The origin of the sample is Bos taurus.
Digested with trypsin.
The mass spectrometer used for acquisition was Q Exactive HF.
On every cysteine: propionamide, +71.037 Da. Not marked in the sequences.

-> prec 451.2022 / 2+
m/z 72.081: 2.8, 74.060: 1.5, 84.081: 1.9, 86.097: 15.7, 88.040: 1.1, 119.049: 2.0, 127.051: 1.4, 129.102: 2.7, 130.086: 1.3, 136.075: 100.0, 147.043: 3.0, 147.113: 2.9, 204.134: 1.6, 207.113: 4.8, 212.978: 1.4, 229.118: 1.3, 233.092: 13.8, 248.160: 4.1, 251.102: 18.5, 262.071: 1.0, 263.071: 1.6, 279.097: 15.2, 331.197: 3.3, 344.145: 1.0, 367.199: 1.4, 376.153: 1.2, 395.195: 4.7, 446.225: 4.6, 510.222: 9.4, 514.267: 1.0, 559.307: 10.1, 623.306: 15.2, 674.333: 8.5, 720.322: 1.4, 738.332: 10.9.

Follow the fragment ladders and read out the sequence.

Precursor: m/z 451.2022; charge: 2+; neutral mass: 900.390 Da.

For the y series, read from the C-terminus and start from water plus a proton (19.018):
y1 147.113: +128.095 = K
y2 248.160: +101.047 = T
y3 395.195: +147.035 = M(+15.99)
y4 510.222: +115.027 = D
y5 623.306: +113.084 = L/I
y6 738.332: +115.026 = D
Last y -> MH+ (whole peptide): 163.07 = Y

Peptide match YDIDM(ox)TK; calc. mass 900.390 Da. The masses do not tell L from I, so that choice is not read from the ladders.

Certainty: 0.99
Marked peaks: 74.060 [immonium T], 84.081 [immonium K-17], 86.097 [immonium L/I], 88.040 [immonium D], 129.102 [y1-18], 130.086 [y1-17], 136.075 [immonium Y], 147.113 [y1], 229.118 [int(DI)], 248.160 [y2], 251.102 [a2], 263.071 [int(DM(ox))], 279.097 [b2], 331.197 [y3-64], 344.145 [int(DID)], 376.153 [int(IDM(ox))], 395.195 [y3], 446.225 [y4-64], 510.222 [y4], 559.307 [y5-64], 623.306 [y5], 674.333 [y6-64], 720.322 [y6-18], 738.332 [y6]